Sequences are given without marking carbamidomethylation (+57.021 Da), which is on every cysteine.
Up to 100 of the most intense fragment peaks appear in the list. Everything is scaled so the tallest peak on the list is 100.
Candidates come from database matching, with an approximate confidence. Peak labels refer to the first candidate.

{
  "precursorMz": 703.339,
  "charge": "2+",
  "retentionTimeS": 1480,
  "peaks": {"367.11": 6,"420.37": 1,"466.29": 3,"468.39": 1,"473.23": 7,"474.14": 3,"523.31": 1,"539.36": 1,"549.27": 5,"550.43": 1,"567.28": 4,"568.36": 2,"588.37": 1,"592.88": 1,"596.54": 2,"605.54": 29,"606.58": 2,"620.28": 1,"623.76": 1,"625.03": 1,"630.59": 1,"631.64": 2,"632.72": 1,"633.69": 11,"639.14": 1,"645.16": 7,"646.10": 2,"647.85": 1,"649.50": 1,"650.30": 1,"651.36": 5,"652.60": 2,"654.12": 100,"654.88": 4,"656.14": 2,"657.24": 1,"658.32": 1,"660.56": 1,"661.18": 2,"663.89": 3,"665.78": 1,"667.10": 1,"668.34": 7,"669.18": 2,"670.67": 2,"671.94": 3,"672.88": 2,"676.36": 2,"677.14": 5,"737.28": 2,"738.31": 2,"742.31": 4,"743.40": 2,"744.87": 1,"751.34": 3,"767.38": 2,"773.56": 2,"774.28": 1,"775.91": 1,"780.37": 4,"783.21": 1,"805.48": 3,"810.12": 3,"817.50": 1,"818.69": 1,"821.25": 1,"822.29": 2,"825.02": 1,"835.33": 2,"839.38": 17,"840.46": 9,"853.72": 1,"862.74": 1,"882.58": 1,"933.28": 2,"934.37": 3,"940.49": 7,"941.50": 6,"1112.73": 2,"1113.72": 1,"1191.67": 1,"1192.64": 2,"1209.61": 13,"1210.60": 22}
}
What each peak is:
y5 473.23
y8 +PGN[Deamidated] 742.31
y9 +P 839.38
y10 +T 940.49
y13 +PGD 1209.61
y13^2 605.54
y14^2 +P 654.12
b5 466.29
b6 +T 567.28
b10 933.28
y13-17 1192.64
b6-18 549.27
y5 isotope 474.14
b6-18 isotope 550.43
b6 isotope 568.36
y9 isotope 840.46
Leading candidate: VPPGDTPPGN[Deamidated]GSGPR (confidence 98%)
Modified residues: deamidation on N10
Elemental formula: C59H92N18O22
Monoisotopic mass: 1404.6634 Da
Share of listed intensity explained: 55%
Bond coverage: 6 of 14
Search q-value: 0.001

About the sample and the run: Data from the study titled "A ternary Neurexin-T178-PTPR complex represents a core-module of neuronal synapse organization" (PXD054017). Species listed for the study: Mus musculus and Rattus norvegicus. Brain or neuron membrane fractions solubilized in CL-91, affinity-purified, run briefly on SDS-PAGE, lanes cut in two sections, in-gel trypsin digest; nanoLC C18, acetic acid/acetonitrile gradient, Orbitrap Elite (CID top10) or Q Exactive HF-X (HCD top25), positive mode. The sample: material: brain membrane fraction; treatment: affinity purification with anti-RTN4R; method: Orbitrap Elite, CID top10. The digesting enzyme was trypsin. Fragment masses are of low resolution, good to about 0.5 m/z.